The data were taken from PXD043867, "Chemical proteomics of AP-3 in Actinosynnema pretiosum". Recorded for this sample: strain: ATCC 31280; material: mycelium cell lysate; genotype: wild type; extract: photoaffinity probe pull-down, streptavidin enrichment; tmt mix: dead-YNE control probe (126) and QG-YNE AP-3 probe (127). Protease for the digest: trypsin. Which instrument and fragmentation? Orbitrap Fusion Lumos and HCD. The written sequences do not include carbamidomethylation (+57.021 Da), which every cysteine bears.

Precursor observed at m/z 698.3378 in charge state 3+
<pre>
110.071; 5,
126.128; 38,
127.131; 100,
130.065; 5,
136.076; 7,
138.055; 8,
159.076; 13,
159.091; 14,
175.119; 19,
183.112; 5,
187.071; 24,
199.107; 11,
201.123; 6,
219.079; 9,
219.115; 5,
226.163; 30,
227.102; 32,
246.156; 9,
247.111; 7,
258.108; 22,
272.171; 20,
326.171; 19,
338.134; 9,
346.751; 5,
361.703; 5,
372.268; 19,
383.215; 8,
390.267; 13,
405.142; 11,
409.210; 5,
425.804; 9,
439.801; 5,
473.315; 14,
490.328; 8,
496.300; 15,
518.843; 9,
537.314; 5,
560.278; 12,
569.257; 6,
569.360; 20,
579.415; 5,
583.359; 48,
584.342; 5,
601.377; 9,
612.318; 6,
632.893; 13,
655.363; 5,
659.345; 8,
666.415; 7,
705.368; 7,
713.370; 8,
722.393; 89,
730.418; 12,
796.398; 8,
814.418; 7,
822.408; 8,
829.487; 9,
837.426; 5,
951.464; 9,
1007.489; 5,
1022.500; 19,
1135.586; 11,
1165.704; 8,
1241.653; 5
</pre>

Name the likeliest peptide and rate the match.
DAAM(ox)VEPEVIANDPELHAR 0.99

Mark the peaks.
110.071 -> imm. H | 159.076 -> a2+ | 175.119 -> y1+ | 187.071 -> b2+ | 246.156 -> y2+ | 258.108 -> b3+ | 326.171 -> internal VEP | 361.703 -> y6++ | 383.215 -> y3+ | 405.142 -> b4+ | 496.300 -> y4+ | 569.257 -> b6-CH4SO+ | 705.368 -> y6-NH3+ | 722.393 -> y6+ | 837.426 -> y7+ | 951.464 -> y8+ | 1022.500 -> y9+ | 1135.586 -> y10+

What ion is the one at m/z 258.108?
What appears at m/z 258.108 is b3+, namely the first 3 residues (DAA), charge 1+.